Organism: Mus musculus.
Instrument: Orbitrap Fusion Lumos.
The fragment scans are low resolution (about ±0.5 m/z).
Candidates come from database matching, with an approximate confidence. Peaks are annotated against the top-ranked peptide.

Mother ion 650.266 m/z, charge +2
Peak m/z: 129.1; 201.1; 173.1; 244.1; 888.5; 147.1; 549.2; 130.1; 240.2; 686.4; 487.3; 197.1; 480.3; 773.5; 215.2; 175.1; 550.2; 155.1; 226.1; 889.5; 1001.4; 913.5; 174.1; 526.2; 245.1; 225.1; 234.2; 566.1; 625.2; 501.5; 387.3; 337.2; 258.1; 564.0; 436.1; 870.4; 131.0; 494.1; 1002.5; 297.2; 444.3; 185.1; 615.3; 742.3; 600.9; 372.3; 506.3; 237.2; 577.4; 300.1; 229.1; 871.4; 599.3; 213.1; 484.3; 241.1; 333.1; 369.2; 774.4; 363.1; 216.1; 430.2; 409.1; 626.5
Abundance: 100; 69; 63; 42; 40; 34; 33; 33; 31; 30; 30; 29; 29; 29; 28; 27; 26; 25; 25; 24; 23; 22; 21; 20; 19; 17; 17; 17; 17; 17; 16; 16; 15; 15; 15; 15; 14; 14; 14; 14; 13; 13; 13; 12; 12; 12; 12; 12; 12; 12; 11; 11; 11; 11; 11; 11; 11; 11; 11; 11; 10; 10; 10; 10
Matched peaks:
y1-18	129.1
y1	147.1
a2	173.1
b2	201.1
y2-18	258.1
y3	333.1
y4	480.3
y7-98	773.5
y7-98+i	774.4
y8-98	888.5
y8-98+i	889.5
y9-98	1001.4
y9-98+i	1002.5
Best candidate: AEIDS[+79.9663]HSFGEK
Assignment confidence: 65%
Other contenders: AEIDSHS[+79.9663]FGEK (confidence 35%)
Positional isomers that this scan does not fully resolve.
Protein: BCL2/adenovirus E1B 19 kDa protein-interacting protein 3 (Bnip3, O55003)
Protein positions: 73-83
Taxon: Mus musculus